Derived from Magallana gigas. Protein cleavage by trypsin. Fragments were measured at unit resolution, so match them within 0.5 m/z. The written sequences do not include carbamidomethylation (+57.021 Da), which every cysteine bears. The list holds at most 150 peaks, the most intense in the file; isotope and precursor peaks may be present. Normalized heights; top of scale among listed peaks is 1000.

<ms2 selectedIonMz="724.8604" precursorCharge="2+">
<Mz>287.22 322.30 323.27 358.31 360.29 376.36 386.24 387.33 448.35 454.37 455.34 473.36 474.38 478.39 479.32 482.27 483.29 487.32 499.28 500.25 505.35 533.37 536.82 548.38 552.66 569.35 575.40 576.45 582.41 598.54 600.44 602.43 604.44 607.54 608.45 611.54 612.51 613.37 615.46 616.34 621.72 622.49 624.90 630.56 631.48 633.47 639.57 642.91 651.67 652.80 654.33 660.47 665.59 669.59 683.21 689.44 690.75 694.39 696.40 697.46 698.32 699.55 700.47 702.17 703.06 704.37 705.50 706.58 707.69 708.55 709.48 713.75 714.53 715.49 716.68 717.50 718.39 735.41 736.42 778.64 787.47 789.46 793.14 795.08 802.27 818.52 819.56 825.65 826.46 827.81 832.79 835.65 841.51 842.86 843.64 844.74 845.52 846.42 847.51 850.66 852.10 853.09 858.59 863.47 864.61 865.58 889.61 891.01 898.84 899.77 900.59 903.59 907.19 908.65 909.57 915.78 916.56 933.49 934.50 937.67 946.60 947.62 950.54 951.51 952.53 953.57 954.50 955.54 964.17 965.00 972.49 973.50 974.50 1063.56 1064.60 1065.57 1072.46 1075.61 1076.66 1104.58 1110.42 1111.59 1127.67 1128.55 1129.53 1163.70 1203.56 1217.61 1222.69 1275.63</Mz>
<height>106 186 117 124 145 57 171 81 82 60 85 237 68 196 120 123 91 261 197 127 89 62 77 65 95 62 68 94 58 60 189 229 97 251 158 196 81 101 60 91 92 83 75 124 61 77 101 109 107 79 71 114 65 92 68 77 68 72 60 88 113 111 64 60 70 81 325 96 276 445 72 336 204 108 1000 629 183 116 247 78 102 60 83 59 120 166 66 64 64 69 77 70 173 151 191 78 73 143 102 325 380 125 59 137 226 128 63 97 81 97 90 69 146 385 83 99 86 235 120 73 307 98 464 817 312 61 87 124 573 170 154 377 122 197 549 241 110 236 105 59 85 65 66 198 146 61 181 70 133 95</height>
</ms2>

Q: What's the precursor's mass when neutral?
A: 1447.706 Da, which is the difference m/z − 1.00728 multiplied by 2.

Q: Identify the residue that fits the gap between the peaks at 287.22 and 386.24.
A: The residue mass of valine (V) is 99.07, which matches the gap of 99.02.

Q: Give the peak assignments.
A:
  322.30 y2
  478.39 y4
  735.41 y6
  863.47 y7
  950.54 y8
  1063.56 y9
  287.22 b3
  386.24 b4
  499.28 b5
  1127.67 b11
  482.27 b5-17
  569.35 b6-17
  696.40 b7-18
  954.50 b9-17
  716.68 parent-17^2

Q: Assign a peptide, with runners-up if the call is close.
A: {"DGNVLSQQEGVFR": "99%"}

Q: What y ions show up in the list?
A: y2, y4, y6, y7, y8 and y9.